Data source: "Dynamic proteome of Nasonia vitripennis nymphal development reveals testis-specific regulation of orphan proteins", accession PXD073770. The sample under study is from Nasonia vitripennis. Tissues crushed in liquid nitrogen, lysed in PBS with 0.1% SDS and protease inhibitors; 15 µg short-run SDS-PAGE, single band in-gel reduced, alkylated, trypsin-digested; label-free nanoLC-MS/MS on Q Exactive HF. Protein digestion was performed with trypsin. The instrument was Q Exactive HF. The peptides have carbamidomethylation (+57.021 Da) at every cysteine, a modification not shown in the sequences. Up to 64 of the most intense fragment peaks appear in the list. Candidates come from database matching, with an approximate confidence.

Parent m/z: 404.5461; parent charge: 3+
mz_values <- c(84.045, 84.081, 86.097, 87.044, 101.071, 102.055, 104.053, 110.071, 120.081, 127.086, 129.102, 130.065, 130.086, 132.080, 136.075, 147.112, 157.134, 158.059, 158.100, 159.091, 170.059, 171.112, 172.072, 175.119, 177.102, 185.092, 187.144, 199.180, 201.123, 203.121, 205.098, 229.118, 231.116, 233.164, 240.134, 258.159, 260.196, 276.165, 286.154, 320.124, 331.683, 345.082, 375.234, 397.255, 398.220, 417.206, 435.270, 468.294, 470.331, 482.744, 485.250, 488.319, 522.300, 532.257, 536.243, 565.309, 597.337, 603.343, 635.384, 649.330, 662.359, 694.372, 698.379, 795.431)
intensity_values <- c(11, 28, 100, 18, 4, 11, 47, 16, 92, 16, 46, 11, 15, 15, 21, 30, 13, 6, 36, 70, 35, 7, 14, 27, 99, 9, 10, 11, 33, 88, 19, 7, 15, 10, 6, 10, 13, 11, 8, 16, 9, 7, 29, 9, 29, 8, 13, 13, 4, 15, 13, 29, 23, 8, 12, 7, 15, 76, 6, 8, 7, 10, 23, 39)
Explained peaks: y1 = 147.112, y2 = 260.196, y3 = 397.255, y4 = 468.294, y5 = 597.337, y6 = 698.379, y7 = 795.431, y7²⁺ = 398.220, b2 = 231.116, y1-H2O = 129.102, y1-NH3 = 130.086, y8-NH3²⁺ = 482.744, a2 = 203.121, int. PTEAH = 536.243, int. PTEAHL = 649.330, immonium E-H2O = 84.045, immonium K-NH3 = 84.081, immonium L/I = 86.097, immonium E = 102.055, immonium M = 104.053, immonium H = 110.071, immonium W = 159.091
Assignment: MVWPTEAHLK (prob. 0.99)
Monoisotopic mass: 1210.6169 Da
Precursor mass error: -0.3 ppm
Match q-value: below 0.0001
Source protein: Nucleoside diphosphate kinase (A0A7M7GFR3)
Protein positions: 121-130
Species: Nasonia vitripennis
Observed mass: 1210.616 Da
Stretches of unproven order: M1-V2